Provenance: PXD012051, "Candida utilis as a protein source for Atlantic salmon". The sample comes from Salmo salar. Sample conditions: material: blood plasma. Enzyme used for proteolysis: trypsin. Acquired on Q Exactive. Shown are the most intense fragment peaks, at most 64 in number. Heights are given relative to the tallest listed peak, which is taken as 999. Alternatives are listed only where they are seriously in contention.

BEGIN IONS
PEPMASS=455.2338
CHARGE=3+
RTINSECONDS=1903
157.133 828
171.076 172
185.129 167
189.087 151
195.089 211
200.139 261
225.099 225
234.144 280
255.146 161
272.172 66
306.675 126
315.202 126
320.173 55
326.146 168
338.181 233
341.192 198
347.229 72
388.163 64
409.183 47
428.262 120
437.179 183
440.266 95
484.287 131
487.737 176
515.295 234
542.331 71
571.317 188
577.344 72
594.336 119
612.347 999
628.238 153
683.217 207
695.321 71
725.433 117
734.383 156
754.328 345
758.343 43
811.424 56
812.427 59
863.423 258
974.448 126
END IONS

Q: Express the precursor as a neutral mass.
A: First m/z − 1.00728, then × 3: 1362.680 Da.

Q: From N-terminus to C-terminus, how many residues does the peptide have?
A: Peptide length = 12 residues.

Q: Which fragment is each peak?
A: {"234.144": "y2", "347.229": "y3", "484.287": "y4", "571.317": "y5", "734.383": "y6", "863.423": "y7", "185.129": "b2", "974.448": "y8-NH3", "487.737": "y8-NH3++", "157.133": "a2", "320.173": "internal-SHI-H2O", "338.181": "internal-SHI", "388.163": "internal-YSH"}

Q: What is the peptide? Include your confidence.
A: AISTQEYSHISK (0.99)

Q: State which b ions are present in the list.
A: b2.

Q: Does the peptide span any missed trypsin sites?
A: It has none.

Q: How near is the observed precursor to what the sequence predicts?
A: +1.2 ppm, based on a calculated m/z of 455.2333.

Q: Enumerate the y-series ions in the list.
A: y2, y3, y4, y5, y6 and y7.